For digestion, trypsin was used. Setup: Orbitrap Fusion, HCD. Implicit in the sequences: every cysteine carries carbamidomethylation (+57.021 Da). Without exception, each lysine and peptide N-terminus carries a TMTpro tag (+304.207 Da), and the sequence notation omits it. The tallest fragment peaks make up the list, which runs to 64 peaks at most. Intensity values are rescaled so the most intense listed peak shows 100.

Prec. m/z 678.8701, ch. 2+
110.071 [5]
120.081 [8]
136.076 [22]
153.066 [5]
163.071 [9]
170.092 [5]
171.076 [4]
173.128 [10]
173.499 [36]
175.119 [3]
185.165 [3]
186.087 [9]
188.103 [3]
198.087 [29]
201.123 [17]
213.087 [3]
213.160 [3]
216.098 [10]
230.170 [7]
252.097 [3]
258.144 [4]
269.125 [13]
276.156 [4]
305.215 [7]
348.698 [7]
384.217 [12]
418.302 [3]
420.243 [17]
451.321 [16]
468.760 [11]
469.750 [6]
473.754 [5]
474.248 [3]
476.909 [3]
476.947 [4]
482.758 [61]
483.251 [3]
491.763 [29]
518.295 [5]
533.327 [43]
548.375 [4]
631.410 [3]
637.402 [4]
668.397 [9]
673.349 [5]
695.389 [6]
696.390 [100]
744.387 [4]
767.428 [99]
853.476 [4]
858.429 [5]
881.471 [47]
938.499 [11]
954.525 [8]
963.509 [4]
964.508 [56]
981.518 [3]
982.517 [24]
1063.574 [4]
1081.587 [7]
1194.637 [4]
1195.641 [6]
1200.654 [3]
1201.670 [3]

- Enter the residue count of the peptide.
  10 residues in total.

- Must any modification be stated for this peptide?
  No, none.

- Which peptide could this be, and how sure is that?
  DLYANTVLSG (confidence 99%)

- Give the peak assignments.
  136.076 (immonium Y) | 163.071 (y2) | 173.128 (internal TV-CO) | 185.165 (internal VL-CO) | 186.087 (internal AN) | 188.103 (internal NT-CO) | 198.087 (internal NT-H2O) | 201.123 (internal TV) | 213.160 (internal VL) | 216.098 (internal NT) | 258.144 (y3-H2O) | 276.156 (y3) | 305.215 (whole tag) | 420.243 (b1) | 533.327 (b2) | 668.397 (a3) | 696.390 (b3) | 767.428 (b4) | 853.476 (a5) | 881.471 (b5) | 954.525 (a6) | 964.508 (b6-H2O) | 982.517 (b6) | 1063.574 (b7-H2O) | 1081.587 (b7)

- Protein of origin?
  Actin, cytoplasmic 2 (Actg1, P63260), residues 292 to 301 (shared; other genes: 1).

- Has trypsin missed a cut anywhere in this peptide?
  No.

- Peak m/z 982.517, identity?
  The peak at m/z 982.517 is the ion b6, which here means the first 6 residues (DLYANT), charge 1+.

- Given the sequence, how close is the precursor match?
  The error is -0.1 ppm, given a calculated m/z of 678.8701.